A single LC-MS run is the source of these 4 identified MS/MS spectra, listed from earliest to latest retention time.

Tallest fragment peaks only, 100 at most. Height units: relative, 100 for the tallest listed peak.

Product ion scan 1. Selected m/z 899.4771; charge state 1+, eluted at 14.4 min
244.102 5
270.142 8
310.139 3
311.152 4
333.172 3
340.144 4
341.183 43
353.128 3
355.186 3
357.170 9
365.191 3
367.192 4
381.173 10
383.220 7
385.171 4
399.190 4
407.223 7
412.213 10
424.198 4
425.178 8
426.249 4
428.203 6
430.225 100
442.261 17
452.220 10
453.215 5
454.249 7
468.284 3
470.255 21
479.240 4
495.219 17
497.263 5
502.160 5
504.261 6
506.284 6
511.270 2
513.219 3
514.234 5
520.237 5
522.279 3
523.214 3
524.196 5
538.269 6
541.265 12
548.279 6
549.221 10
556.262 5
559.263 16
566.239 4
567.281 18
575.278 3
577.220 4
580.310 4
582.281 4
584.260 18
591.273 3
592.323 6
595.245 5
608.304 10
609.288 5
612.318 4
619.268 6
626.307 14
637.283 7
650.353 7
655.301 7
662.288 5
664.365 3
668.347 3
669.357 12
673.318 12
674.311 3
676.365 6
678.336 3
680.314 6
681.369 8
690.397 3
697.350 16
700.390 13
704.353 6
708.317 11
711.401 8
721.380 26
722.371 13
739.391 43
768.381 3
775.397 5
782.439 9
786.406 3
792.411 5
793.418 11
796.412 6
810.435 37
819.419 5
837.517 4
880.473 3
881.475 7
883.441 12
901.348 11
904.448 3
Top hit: IINEPTAAA
ID confidence: 99%
Assignments: 270.142 internal PTA | 333.172 y4 | 341.183 internal PTAA | 357.170 internal INE | 412.213 y5-H2O | 430.225 y5 | 442.261 a4 | 453.215 b4-NH3 | 470.255 b4 | 541.265 y6-H2O | 559.263 y6 | 650.353 b6-H2O | 655.301 y7-H2O | 668.347 b6 | 673.318 y7 | 674.311 y7 isotope | 711.401 a7 | 721.380 b7-H2O | 722.371 b7-NH3 | 739.391 b7 | 768.381 y8-H2O | 782.439 a8 | 786.406 y8 | 792.411 b8-H2O | 793.418 b8-NH3 | 810.435 b8 | 881.475 precursor-H2O

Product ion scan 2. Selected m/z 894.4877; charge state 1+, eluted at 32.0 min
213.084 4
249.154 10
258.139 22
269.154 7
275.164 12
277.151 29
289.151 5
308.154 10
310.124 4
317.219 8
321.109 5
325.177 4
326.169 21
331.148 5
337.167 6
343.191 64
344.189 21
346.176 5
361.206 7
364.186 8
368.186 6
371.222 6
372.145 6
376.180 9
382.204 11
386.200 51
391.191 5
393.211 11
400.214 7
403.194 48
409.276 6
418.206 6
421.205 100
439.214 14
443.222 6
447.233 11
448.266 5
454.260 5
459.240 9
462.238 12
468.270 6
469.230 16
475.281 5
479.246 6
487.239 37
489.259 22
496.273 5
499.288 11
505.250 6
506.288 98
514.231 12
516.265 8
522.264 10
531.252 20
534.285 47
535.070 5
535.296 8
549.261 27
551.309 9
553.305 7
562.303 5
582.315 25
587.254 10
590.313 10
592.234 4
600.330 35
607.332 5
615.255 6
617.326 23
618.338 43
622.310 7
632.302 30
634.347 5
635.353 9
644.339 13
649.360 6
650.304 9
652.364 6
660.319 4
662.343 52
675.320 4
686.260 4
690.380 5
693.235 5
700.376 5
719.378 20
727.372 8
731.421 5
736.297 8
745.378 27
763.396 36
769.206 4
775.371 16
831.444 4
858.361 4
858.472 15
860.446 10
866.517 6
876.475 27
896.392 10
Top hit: YISGIQTI
ID confidence: 95%
Assignments: 249.154 a2 | 258.139 internal ISG | 277.151 b2 | 343.191 y3-H2O | 344.189 y3-H2O isotope | 361.206 y3 | 364.186 b3 | 371.222 internal ISGI | 386.200 internal SGIQ | 393.211 a4 | 400.214 internal GIQT | 403.194 b4-H2O | 421.205 b4 | 506.288 a5 | 534.285 b5 | 535.296 b5 isotope | 600.330 y6-H2O | 618.338 y6 | 634.347 a6 | 644.339 b6-H2O | 662.343 b6 | 731.421 y7 | 745.378 b7-H2O | 763.396 b7 | 876.475 precursor-H2O

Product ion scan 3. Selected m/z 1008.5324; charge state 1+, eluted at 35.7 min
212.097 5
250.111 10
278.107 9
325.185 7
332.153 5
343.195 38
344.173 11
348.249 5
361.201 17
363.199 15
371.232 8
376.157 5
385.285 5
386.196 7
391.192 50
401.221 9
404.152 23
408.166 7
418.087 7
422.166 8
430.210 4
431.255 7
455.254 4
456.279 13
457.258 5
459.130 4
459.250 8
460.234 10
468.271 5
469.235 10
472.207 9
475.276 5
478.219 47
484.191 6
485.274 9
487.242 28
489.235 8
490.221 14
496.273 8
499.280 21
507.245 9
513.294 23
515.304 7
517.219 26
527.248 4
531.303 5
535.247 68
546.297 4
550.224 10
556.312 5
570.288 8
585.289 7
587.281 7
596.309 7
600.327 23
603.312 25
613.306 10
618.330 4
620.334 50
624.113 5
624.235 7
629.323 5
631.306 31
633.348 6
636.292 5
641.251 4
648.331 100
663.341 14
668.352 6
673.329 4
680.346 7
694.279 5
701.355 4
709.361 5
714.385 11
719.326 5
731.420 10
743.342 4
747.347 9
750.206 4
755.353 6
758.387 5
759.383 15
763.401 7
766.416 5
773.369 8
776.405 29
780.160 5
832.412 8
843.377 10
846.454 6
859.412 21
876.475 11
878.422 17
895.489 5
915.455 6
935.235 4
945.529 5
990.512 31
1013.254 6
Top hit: NYISGIQTI
ID confidence: 99%
Assignments: 250.111 a2 | 278.107 b2 | 343.195 y3-H2O | 361.201 y3 | 363.199 a3 | 386.196 internal SGIQ | 391.192 b3 | 456.279 y4-H2O | 457.258 y4-NH3 | 478.219 b4 | 507.245 a5 | 513.294 y5-H2O | 517.219 b5-H2O | 531.303 y5 | 535.247 b5 | 600.327 y6-H2O | 618.330 y6 | 620.334 a6 | 631.306 b6-NH3 | 648.331 b6 | 714.385 y7-NH3 | 731.420 y7 | 758.387 b7-H2O | 776.405 b7 | 859.412 b8-H2O | 876.475 y8-H2O | 990.512 precursor-H2O

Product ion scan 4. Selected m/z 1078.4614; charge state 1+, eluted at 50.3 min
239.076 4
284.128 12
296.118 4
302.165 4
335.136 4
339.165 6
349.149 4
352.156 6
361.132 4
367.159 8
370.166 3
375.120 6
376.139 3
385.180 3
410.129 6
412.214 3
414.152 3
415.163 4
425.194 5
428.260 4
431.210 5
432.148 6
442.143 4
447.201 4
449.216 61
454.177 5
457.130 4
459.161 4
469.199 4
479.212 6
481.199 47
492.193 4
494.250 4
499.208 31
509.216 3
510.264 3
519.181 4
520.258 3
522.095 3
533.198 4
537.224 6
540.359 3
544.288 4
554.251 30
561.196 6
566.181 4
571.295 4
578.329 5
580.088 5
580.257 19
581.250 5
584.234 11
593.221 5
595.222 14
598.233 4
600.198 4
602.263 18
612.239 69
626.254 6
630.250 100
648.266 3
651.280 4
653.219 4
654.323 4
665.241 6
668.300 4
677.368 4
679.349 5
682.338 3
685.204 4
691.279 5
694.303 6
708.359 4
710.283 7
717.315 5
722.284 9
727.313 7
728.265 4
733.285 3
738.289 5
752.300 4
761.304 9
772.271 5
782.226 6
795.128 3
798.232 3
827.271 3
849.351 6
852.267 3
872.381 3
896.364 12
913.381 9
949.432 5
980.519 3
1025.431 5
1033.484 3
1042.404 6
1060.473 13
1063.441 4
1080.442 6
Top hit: EPSANMPWF
ID confidence: 99%
Assignments: 352.156 y2 | 367.159 b4-H2O | 370.166 internal PSAN | 385.180 b4 | 431.210 y3-H2O | 449.216 y3 | 481.199 b5-H2O | 499.208 b5 | 580.257 y4 | 602.263 a6 | 612.239 b6-H2O | 630.250 b6 | 694.303 y5 | 710.283 b7-NH3 | 727.313 b7 | 896.364 b8-NH3 | 913.381 b8 | 949.432 y8 | 1060.473 precursor-H2O

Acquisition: The specimen is from Homo sapiens. The study maps the HLA class I immunopeptidome of mesothelioma to find candidate vaccine antigens such as cancer-testis antigens, endogenous retrovirus peptides and modified peptides. This deposit holds four pleural effusion cell samples, one per patient with epithelioid mesothelioma, each analysed once; there is no control group. Pleural effusion cells lysed; HLA class I complexes immunoprecipitated with W6/32 on Protein A resin, eluted with 10% acetic acid, filtered through a 5 kDa cutoff; Evosep One Whisper 20 SPD, timsTOF Pro 2 DDA with iRT peptides. Conditions of this sample: material: pleural effusion cells; clinical group: epithelioid malignant pleural mesothelioma; extract: HLA class I peptides (W6/32 immunoprecipitation). No protease digestion was performed before the peptides were measured. The mass spectrometer was Bruker Daltonics timsTOF series.